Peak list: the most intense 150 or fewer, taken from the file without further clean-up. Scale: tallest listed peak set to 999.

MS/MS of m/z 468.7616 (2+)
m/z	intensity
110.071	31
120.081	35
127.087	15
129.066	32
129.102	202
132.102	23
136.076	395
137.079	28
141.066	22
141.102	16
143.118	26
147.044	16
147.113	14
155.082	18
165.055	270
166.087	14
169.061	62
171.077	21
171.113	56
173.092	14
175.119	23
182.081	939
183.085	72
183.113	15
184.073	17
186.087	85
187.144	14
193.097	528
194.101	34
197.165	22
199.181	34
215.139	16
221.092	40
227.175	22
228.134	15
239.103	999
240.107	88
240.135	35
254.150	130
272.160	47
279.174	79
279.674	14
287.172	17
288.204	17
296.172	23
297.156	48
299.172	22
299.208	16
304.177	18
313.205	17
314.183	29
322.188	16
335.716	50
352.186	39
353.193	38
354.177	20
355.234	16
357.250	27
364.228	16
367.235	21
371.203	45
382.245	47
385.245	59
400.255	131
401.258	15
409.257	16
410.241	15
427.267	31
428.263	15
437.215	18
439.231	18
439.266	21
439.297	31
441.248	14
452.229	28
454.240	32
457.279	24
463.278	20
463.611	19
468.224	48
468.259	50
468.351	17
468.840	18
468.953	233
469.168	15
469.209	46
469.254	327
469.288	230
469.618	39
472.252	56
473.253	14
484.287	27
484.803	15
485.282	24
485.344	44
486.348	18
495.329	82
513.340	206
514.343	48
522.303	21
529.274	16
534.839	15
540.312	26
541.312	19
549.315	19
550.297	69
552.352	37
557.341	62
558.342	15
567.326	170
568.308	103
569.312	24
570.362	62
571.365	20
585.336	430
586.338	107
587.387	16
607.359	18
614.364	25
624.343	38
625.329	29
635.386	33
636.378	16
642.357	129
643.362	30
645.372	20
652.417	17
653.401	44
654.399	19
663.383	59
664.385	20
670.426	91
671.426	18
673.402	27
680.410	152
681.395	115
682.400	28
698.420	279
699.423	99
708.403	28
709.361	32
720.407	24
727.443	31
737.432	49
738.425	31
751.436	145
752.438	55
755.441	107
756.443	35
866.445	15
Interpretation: GQKGTLIGY
Confidence: 98%
Calculated mass: 935.5076 Da
Precursor error: +1.1 ppm
Bonds covered: 7 of 8
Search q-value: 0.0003
From protein: Proton-coupled zinc antiporter SLC30A5 (SLC30A5, Q8TAD4)
Order not shown by the fragments: G1-Q2
Peak labels:
- y1 +Y, 182.081
- y2 +G, 239.103
- y3 +I, 352.186
- y7, 751.436
- b2 +GQ, 186.087
- b3 +K, 314.183
- b4 +G, 371.203
- b5 +T, 472.252
- b6 +L, 585.336
- b7 +I, 698.420
- b8 +G, 755.441
- y2-18, 221.092
- b2-17, 169.061
- b3-18, 296.172
- b3-17, 297.156
- b4-17, 354.177
- b5-18, 454.240
- b6-18, 567.326
- b6-17, 568.308
- b7-18, 680.410
- b7-17, 681.395
- b8-18, 737.432
- a6, 557.341
- a7, 670.426
- a8, 727.443
- internal-IG-28, 143.118
- internal-IG, 171.113
- internal-TL-28, 187.144
- internal-LI-28, 199.181
- internal-TL, 215.139
- internal-LI, 227.175
- internal-GTL-18, 254.150
- internal-GTL, 272.160
- internal-KGT, 287.172
- internal-GTLI, 385.245
- internal-KGTL, 400.255
- Imm-Y, 136.076
- Imm-Y iso1, 137.079
- y1 iso1, 183.085
- y2 iso1, 240.107
- internal-KGTL iso1, 401.258
- b5 iso1, 473.253
- a6 iso1, 558.342
- b6-17 iso1, 569.312
- b6 iso1, 586.338
- a7 iso1, 671.426
- b7-17 iso1, 682.400
- b7 iso1, 699.423
- y7 iso1, 752.438
- b8 iso1, 756.443

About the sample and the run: The sample was taken from Homo sapiens. The sample: extract: HLA-I bound peptides (immunoprecipitation). Protease treatment was omitted before the peptides were measured. Note that the data were acquired on Orbitrap Fusion Lumos with HCD fragmentation.